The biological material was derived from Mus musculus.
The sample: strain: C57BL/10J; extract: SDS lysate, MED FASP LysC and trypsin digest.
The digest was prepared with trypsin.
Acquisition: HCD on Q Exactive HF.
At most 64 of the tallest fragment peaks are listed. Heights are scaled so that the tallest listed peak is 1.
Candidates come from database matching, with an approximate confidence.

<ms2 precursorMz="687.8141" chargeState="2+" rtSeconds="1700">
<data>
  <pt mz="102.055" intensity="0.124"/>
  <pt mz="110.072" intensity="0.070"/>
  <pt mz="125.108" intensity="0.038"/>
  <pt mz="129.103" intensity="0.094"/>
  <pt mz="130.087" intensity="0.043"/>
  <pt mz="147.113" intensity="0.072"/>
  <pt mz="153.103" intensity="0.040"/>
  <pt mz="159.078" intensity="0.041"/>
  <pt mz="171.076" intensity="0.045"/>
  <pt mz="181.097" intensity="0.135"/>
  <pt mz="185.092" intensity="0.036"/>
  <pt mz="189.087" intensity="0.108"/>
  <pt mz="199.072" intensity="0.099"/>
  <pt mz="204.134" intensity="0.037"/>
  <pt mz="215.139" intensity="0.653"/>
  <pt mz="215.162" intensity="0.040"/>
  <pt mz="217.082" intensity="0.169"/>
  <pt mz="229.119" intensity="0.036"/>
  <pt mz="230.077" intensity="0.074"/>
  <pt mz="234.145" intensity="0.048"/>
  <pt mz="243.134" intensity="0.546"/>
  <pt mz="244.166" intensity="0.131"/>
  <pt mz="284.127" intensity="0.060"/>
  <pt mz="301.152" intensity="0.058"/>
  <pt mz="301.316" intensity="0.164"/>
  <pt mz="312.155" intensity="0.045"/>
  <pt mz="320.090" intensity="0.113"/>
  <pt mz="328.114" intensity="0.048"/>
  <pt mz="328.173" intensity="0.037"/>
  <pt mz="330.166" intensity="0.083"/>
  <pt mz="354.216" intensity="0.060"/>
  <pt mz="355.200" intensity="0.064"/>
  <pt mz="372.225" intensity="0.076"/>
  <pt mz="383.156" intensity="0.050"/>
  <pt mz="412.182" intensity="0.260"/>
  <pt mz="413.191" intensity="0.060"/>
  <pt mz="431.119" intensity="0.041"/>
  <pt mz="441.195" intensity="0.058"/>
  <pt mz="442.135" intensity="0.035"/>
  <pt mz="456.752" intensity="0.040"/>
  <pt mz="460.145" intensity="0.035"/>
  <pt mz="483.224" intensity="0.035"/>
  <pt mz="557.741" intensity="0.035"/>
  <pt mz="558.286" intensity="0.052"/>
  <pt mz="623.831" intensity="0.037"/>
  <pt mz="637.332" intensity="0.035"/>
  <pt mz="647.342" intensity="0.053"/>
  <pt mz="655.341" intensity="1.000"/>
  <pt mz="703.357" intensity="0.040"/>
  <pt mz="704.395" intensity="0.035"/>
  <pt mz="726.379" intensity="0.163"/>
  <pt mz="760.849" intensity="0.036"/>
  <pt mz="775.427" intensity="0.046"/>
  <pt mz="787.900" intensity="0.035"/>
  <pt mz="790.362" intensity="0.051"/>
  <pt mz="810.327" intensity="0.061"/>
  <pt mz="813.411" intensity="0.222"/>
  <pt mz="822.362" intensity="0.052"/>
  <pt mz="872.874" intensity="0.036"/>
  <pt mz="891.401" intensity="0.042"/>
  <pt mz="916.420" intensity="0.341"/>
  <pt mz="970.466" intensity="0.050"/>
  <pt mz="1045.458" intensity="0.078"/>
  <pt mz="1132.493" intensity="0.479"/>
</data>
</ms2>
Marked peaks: 102.055 = immonium E, 129.103 = y1-18, 130.087 = y1-17, 147.113 = y1, 159.078 = int(SA), 189.087 = int(ES-28), 199.072 = int(ES-18), 215.139 = a2, 217.082 = int(ES), 243.134 = b2, 244.166 = y2, 284.127 = int(PGE), 312.155 = b3-18, 320.090 = int(SEC), 328.173 = y6^2, 330.166 = b3, 354.216 = y3-18, 355.200 = y3-17, 372.225 = y3, 412.182 = int(PGEQ), 441.195 = b4-18, 557.741 = y11-18^2, 558.286 = y5, 637.332 = y6-18, 655.341 = y6, 726.379 = y7, 813.411 = y8, 916.420 = y9, 1045.458 = y10, 1132.493 = y11
First choice: LESECSAPGEQPK - 99%
Molecular formula: C56H91N15O23S | Explained intensity: 75% | Bond coverage: 10 of 12 | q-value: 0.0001 | Observed mass: 1373.614 Da | Residues the ladder does not order: L1-E2, G9-E10